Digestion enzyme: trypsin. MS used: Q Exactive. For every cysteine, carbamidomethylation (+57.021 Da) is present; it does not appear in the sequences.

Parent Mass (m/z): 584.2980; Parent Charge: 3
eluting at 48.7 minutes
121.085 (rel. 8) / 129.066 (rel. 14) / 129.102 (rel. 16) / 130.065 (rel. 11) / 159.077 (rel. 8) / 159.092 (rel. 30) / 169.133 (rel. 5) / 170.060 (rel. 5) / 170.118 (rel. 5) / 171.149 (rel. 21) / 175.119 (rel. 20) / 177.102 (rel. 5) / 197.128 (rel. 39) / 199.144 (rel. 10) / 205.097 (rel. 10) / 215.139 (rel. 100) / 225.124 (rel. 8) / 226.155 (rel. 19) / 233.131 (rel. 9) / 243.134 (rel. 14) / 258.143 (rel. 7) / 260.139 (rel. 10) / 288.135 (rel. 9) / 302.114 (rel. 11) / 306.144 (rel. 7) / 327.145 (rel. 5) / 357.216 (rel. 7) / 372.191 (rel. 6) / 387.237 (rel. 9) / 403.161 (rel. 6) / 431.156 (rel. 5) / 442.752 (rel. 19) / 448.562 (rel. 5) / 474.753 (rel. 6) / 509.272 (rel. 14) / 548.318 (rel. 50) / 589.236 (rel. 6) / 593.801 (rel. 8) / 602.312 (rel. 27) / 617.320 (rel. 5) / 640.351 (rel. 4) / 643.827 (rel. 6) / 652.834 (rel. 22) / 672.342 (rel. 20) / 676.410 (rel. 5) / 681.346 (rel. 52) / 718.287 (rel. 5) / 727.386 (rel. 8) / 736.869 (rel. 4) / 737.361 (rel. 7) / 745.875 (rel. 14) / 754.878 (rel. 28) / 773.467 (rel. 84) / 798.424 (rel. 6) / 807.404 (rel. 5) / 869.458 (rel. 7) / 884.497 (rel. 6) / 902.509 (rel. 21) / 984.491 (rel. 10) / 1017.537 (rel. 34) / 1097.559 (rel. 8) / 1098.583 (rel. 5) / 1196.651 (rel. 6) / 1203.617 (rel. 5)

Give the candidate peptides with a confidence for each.
EIFGTWDEPKPYIR
Conf.: secure, 99%

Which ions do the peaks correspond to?
159.077: internal GT
159.092: Imm-W
175.119: y1
177.102: internal FG-CO
205.097: internal FG
215.139: a2
225.124: b2-H2O
226.155: internal PK
243.134: b2
260.139: internal TW-CO
288.135: internal TW
302.114: internal WD
306.144: internal FGT
372.191: b3-H2O
387.237: y6++
403.161: internal TWD
431.156: internal WDE
442.752: y7-H2O++
509.272: y8++
548.318: y4
593.801: y9-NH3++
602.312: y9++
643.827: y10-H2O++
652.834: y10++
672.342: y11-H2O++
676.410: y5
681.346: y11++
745.875: y12-H2O++
754.878: y12++
773.467: y6
884.497: y7-H2O
902.509: y7
1017.537: y8
1203.617: y9
Probably co-isolated: VVTGVVVLDAASGTLHGR/3 at m/z 584.33, with b2 199.144, b4 357.216, y6 640.351, y7 727.386, y8 798.424, y9 869.458, y10 984.491